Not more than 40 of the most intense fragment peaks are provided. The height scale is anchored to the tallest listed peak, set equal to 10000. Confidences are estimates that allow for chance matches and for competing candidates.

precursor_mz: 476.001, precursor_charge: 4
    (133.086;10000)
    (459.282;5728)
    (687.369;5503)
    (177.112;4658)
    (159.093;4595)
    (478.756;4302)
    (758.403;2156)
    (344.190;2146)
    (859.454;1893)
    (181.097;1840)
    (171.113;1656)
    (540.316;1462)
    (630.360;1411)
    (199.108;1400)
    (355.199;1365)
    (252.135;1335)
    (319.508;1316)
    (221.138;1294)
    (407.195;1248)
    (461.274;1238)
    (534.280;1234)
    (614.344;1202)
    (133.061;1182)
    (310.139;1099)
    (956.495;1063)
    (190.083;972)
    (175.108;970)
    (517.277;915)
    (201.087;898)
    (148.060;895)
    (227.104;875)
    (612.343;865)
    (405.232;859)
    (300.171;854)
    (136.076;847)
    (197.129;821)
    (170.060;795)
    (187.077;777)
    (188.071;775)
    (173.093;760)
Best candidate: TTKWLWEPTAPEKGKE
How sure: 99%
Chemical formula: C88H133N21O26
Bond coverage: 8 of 15
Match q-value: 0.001
Protein match: Testis-expressed protein 264 (TEX264, Q9Y6I9)
Taxon: Homo sapiens
Neutral mass: 1899.975 Da
Interpreted peaks: y(1) 148.060, imm(W) 159.093, int. PT-CO 171.113, int. TA 173.093, a(2) 175.108, int. PT-H2O 181.097, int. PT 199.108, int. EP 227.104, int. WL 300.171, y(9) 3+ 319.508, y(6) 2+ 344.190, int. PEK 355.199, y(4) 461.274, y(9) 2+ 478.756, b(4) 517.277, y(10)-H2O 2+ 534.280, int. PEKGK 540.316, b(5)-H2O 612.343, int. KWLW 614.344, b(5) 630.360, y(6) 687.369, y(7) 758.403, y(8) 859.454, y(9) 956.495

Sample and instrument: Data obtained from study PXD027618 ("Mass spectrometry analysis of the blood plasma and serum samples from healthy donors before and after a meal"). Sample organism: Homo sapiens. Recorded for this sample: material: blood serum; clinical group: healthy; extract: endogenous peptides (below 10 kDa ultrafiltrate, C18 desalted). Note that the peptides were measured with no protease digestion. Spectra from Q Exactive HF.